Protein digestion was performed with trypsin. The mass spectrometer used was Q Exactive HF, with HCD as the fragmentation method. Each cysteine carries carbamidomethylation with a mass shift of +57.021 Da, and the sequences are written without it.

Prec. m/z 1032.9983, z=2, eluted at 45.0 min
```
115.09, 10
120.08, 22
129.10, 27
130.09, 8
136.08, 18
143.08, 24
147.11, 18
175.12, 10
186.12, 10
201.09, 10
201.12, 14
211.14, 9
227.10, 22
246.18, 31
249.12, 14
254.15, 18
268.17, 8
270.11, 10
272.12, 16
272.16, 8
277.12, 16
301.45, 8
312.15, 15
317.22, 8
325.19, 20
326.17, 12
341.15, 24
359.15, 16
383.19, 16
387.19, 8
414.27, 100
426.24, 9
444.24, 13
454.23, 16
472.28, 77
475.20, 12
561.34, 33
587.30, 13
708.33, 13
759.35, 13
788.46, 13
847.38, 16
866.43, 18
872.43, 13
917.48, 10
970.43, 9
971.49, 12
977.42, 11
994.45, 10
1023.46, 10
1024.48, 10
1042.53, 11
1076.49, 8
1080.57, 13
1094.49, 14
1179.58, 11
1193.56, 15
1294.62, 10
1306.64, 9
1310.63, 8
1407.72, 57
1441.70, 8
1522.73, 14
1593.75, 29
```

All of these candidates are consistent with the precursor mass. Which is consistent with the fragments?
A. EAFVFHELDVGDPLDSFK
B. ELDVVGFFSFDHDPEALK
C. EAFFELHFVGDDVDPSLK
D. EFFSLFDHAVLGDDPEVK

D, i.e. EFFSLFDHAVLGDDPEVK. Matched fragment ions of the b and y series: 2 for A, 1 for B, 2 for C and 17 for D.

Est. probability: 0.99
Peak identities: y1 at 147.11 | y2 at 246.18 | y4 at 472.28 | y5 at 587.30 | y7 at 759.35 | y8 at 872.43 | y9 at 971.49 | y10 at 1042.53 | y11 at 1179.58 | y12 at 1294.62 | y13 at 1441.70 | b2 at 277.12 | b8 at 1023.46 | b9 at 1094.49 | b10 at 1193.56 | b11 at 1306.64 | b14 at 1593.75 | y1-H2O at 129.10 | y1-NH3 at 130.09 | b9-H2O at 1076.49 | a2 at 249.12 | precursor-NH3^2 at 1024.48 | int(PEV) at 326.17 | Imm-F at 120.08